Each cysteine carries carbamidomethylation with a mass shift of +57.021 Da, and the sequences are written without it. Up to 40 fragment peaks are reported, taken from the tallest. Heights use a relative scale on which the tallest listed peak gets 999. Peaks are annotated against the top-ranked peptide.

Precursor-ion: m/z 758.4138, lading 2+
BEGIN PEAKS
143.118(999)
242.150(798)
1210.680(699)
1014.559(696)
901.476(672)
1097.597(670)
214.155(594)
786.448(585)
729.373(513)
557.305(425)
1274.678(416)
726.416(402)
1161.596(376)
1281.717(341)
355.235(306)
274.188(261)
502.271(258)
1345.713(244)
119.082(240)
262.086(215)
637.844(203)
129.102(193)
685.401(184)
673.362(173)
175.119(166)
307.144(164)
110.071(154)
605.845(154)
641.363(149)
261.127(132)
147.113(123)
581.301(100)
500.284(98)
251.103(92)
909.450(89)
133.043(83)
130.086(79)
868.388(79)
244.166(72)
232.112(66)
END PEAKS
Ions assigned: 175.12 [y1 +R], 502.27 [y4 +TPE], 1345.71 [y11], 673.36 [b5], 786.45 [b6 +I], 901.48 [b7 +D], 1014.56 [b8 +I], 1097.60 [b9-H2O], 143.12 [a1]
Best candidate: (+42.01)-KFIQNIDITPER
Match probability: 98%
Alternative assignments: none found
Molecular formula: C68H110N18O21
Calculated mass: 1514.8093 Da
Precursor mass error: +2.5 ppm
Matched intensity: 36%
Backbone bonds with an ion: 6 of 11
Precursor neutral mass: 1514.813 Da

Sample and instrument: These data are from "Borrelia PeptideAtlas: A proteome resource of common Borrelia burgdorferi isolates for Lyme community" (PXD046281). Organism of origin: Borreliella burgdorferi. Experimental condition: run type: fraction series; strain: B31-5A4; extract: total proteome, high pH reversed-phase fractionation; fraction: fraction 4.